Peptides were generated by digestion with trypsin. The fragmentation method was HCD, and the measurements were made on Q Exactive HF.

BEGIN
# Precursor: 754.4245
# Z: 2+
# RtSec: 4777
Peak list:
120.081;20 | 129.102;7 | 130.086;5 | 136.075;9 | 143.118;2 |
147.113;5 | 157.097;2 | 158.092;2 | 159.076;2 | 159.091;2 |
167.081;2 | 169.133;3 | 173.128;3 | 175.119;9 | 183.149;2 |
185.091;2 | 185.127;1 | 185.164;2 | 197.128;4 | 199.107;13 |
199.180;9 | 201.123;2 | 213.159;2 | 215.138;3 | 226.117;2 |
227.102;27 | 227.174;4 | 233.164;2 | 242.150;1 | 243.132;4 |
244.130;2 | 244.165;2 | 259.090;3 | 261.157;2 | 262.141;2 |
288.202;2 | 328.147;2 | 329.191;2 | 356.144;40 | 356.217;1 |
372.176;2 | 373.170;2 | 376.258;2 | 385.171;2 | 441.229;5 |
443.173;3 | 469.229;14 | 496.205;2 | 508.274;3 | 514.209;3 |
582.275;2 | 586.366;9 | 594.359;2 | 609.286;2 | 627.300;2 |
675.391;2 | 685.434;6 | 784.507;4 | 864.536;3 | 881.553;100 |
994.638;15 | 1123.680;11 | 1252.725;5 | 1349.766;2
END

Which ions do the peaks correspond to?
y1 (175.12), y2 (288.20), y5 (586.37), y6 (685.43), y7 (784.51), y8 (881.55), y9 (994.64), y10 (1123.68), y11 (1252.73), y12 (1349.77), y12++ (675.39), b2 (159.08), b4 (385.17), b5 (514.21), b6 (627.30), y1-NH3 (158.09), y8-NH3 (864.54), b5-H2O (496.21), b6-H2O (609.29), VG-CO internal (129.10), VG internal (157.10), SP-H2O internal (167.08), PV-CO internal (169.13), SP internal (185.09), PV internal (197.13), PE-CO internal (199.11), LL-CO internal (199.18), EL-CO internal (215.14), PE internal (227.10), LL internal (227.17), QL internal (242.15), EL internal (243.13), EE internal (259.09), PEE internal (356.14), EEL internal (372.18), SPEE internal (443.17), PEEL internal (469.23), PVVGQL internal (594.36)

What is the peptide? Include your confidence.
ASPEELPVVGQLLR
How sure: 99%
Lower-ranked matches: nothing close

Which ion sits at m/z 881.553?
The peak at m/z 881.553 is assigned to y8, which represents the last 8 residues (PVVGQLLR), charge 1+.

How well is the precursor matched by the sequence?
Calculation gives m/z 754.4276, hence an error of -4.1 ppm.

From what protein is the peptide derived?
Testis-expressed protein 10 (Tex10, Q3URQ0), residues 851 to 864.